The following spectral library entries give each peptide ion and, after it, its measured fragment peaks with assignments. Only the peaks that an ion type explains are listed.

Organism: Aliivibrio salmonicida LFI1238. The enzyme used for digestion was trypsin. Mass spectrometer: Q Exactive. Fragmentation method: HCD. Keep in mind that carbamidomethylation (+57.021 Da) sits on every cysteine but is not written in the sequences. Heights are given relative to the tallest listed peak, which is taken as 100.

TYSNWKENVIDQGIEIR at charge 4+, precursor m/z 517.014
143.118	26	int GI-CO
158.092	13	y(1)-NH3
159.092	13	imm(W)
171.113	8	int GI
175.119	37	y(1)
201.123	10	int ID-CO
202.082	5	int SN
215.139	13	int IE-CO
226.082	6	int EN-H2O
229.118	7	int ID
237.123	100	a(2)
243.134	5	int IE
244.093	11	int EN
265.118	22	b(2)
271.176	8	y(2)-NH3
288.203	64	y(2)
300.155	5	int GIE
349.203	4	y(6)-H2O(2+)
399.235	12	y(3)-H2O
417.245	65	y(3)
471.256	9	int KENV
530.330	16	y(4)
587.351	49	y(5)
698.382	20	y(6)-NH3
715.409	14	y(6)
813.409	5	y(7)-NH3
830.433	26	y(7)
943.518	5	y(8)
1023.452	11	b(8)
1122.521	5	b(9)
ID confidence: near certain

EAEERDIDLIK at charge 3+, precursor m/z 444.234
102.055	57	a(1)
112.087	7	imm(R-NH3)
129.102	98	y(1)-H2O
130.086	71	y(1)-NH3
147.113	100	y(1)
173.092	24	a(2)
183.076	45	b(2)-H2O
201.087	7	b(2)
260.197	26	y(2)
312.118	8	b(3)-H2O
373.280	13	y(3)
436.764	9	y(7)(2+)
488.309	23	y(4)
492.279	9	y(8)-H2O(2+)
501.284	15	y(8)(2+)
556.801	7	y(9)-H2O(2+)
565.806	15	y(9)(2+)
712.289	16	b(6)-H2O
ID confidence: near certain

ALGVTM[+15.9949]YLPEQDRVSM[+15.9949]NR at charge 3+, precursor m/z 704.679
157.097	11	int GV
157.133	86	a(2)
175.119	23	y(1)
185.128	71	b(2)
201.123	9	int VT
240.134	12	int GVT-H2O
242.150	100	b(3)
249.090	25	int TM[+15.9949]
258.145	14	int GVT
313.223	37	a(4)
341.218	8	b(4)
348.156	12	int VTM[+15.9949]
357.703	10	y(6)-CH4SO(2+)
389.702	8	y(6)(2+)
412.154	16	int TM[+15.9949]Y
511.247	9	y(8)(2+)
592.295	53	y(10)-CH4SO(2+)
615.781	7	y(10)-NH3(2+)
624.293	79	y(10)(2+)
648.836	21	y(11)-CH4SO(2+)
680.835	32	y(11)(2+)
714.402	7	y(6)-CH4SO
730.367	44	y(12)-CH4SO(2+)
762.366	67	y(12)(2+)
778.398	8	y(6)
803.885	34	y(13)-CH4SO(2+)
835.883	18	y(13)(2+)
854.409	84	y(14)-CH4SO(2+)
886.408	35	y(14)(2+)
932.454	38	y(16)-CH4SO(2+)
964.453	15	y(16)(2+)
1230.554	11	y(10)-NH3
ID confidence: near certain

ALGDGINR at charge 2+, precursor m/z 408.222
86.097	100	imm(L/I)
157.134	75	a(2)
175.119	5	y(1)
185.128	16	b(2)
242.151	1	b(3)
272.136	2	y(2)-NH3
289.162	3	y(2)
459.267	16	y(4)
631.316	22	y(6)
ID confidence: near certain